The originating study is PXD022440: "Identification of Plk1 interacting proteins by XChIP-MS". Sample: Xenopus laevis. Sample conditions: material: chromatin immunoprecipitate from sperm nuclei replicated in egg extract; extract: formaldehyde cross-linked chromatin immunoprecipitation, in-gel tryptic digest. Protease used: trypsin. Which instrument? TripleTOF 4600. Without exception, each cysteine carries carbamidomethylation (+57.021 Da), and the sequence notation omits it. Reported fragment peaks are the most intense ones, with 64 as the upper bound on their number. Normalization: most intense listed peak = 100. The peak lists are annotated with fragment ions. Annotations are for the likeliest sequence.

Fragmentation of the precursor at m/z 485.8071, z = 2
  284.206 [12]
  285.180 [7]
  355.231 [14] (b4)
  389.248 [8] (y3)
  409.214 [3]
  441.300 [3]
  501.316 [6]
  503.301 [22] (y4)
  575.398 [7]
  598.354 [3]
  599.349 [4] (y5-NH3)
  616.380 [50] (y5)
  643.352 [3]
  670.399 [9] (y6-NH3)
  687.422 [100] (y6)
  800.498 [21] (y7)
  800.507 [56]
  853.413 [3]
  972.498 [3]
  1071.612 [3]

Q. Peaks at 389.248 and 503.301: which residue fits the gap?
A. Gap 114.053: asparagine (N), residue mass 114.043.

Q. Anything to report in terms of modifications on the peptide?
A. Nope.

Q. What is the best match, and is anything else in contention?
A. GIIALNTLR
Estimated confidence: 99%

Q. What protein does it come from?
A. Distal membrane arm assembly component 2 like L homeolog (dmac2l.L, Q32NR0), residues 154 to 162.